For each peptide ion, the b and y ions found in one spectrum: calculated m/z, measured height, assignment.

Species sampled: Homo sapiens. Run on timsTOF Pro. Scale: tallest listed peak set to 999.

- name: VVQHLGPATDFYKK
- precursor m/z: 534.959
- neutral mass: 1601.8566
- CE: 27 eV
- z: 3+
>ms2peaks
275.208 390 y2; 401.211 539 y6++; 401.732 999 b8++; 438.271 838 y3
464.262 758 b4; 485.256 344 y8++; 513.766 632 y9++; 577.346 356 b5
585.340 471 y4; 634.367 126 b6; 638.838 964 y11++; 664.835 758 b12++
700.366 299 y5; 702.867 539 y12++; 752.401 505 y13++; 801.414 781 y6
802.457 574 b8; 872.451 299 y7; 969.504 299 y8; 1026.526 539 y9
1139.609 230 y10; 1276.668 241 y11; 1328.663 264 b12

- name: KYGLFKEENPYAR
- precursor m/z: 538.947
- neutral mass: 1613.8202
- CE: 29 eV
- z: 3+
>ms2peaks
409.219 505 y3; 462.271 301 b4; 506.272 698 y4; 620.315 666 y5
662.338 494 y11++; 737.434 451 b6; 743.870 526 y12++; 749.358 999 y6
878.400 548 y7; 1006.495 236 y8

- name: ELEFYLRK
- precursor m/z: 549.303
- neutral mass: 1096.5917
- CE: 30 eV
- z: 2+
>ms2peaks
243.134 429 b2; 303.214 81 y2; 372.177 146 b3; 416.298 394 y3
579.361 484 y4; 726.430 999 y5; 855.472 382 y6

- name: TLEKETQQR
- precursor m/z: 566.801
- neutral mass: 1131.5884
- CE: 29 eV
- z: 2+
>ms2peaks
215.139 865 b2; 344.182 268 b3; 431.236 447 y3; 532.284 567 y4
601.319 850 b5; 661.326 999 y5; 789.421 865 y6; 918.464 477 y7

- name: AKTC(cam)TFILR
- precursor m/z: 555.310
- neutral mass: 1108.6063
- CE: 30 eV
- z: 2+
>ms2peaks
301.187 645 b3; 401.287 415 y3; 461.218 522 b4; 548.355 569 y4
649.403 384 y5; 809.434 569 y6; 822.418 138 b7; 910.482 999 y7

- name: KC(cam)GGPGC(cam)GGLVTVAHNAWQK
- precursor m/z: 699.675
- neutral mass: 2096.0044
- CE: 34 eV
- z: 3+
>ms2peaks
289.133 238 b2; 392.198 726 y6++; 403.176 352 b4; 416.165 465 b9++
427.717 738 y7++; 461.251 431 y3; 472.707 647 b10++; 477.251 238 y8++
522.242 806 b11++; 527.775 976 y9++; 532.288 352 y4; 557.250 125 b6
577.309 454 y10++; 622.300 420 b13++; 633.851 545 y11++; 646.331 988 y5
770.888 783 y14++; 774.302 760 b8; 783.369 704 b16++; 783.390 295 y6
818.888 295 b17++; 831.324 522 b9; 847.925 999 y16++; 854.427 795 y7
904.947 272 y18++; 944.408 511 b10; 953.495 420 y8; 984.962 465 y19++
1043.476 238 b11; 1054.543 465 y9; 1144.524 204 b12; 1153.611 114 y10
1243.592 375 b13; 1266.695 272 y11

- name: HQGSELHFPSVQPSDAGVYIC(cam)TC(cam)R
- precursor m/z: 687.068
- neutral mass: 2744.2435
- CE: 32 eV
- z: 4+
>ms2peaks
395.186 514 b7++; 436.691 457 y6++; 517.246 999 b9++; 596.228 542 y4
652.305 400 b6; 674.326 714 b12++; 709.312 466 y5; 789.364 209 b7
823.882 514 b15++; 872.375 171 y6; 887.911 533 b17++; 936.432 609 b8
937.445 228 b18++; 971.444 228 y7; 1099.502 495 y9; 1219.585 504 b11

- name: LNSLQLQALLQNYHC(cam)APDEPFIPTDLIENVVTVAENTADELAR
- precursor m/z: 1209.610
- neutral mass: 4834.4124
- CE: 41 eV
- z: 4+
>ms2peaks
488.283 290 y4; 603.310 244 y5; 674.347 999 y6; 868.489 801 b8
1018.480 569 y9; 1089.517 534 y10; 1094.657 221 b10; 1135.579 453 y21++
1283.642 453 b22++; 1289.633 383 y12; 1484.743 105 y27++